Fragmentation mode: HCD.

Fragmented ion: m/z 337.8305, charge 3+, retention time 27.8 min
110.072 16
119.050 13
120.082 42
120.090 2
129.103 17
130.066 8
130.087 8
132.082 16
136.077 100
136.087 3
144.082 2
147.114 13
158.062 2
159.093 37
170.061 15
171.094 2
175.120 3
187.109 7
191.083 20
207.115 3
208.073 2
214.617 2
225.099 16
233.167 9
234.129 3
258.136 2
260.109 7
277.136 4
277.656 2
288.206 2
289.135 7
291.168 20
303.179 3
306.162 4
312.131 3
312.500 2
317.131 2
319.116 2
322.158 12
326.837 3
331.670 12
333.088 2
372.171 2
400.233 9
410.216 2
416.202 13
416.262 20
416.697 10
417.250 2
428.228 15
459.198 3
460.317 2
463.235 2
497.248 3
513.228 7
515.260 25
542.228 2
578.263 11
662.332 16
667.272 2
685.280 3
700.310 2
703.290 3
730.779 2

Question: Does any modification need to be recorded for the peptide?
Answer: No, none to report.

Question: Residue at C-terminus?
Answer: Lysine (K)

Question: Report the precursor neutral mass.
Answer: Neutral mass = 3 × (m/z − 1.00728) = 1010.470 Da.

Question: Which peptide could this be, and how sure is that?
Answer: YWFSHSGK
Reliability: 99%

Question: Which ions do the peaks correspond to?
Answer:
* 110.072 = Imm-H
* 120.082 = Imm-F
* 129.103 = y1-H2O
* 130.087 = y1-NH3
* 136.077 = Imm-Y
* 147.114 = y1
* 159.093 = Imm-W
* 187.109 = y2-NH3
* 214.617 = y4(2+)
* 225.099 = int. SH
* 258.136 = y5(2+)
* 291.168 = y3
* 312.131 = int. SHS
* 322.158 = a2
* 331.670 = y6(2+)
* 372.171 = int. FSH
* 410.216 = y4-H2O
* 428.228 = y4
* 459.198 = int. FSHS
* 497.248 = y5-H2O
* 515.260 = y5
* 662.332 = y6

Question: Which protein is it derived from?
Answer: Asialoglycoprotein receptor 2 (ASGR2, P07307), residues 189 to 196.

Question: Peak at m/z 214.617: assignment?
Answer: mz=214.617; ion=y4(2+); description=the last 4 residues (HSGK), charge 2+

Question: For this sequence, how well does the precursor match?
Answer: +8.5 ppm, based on a calculated m/z of 337.8276.

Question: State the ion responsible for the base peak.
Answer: The peak at m/z 136.077 is Imm-Y: the immonium ion of tyrosine.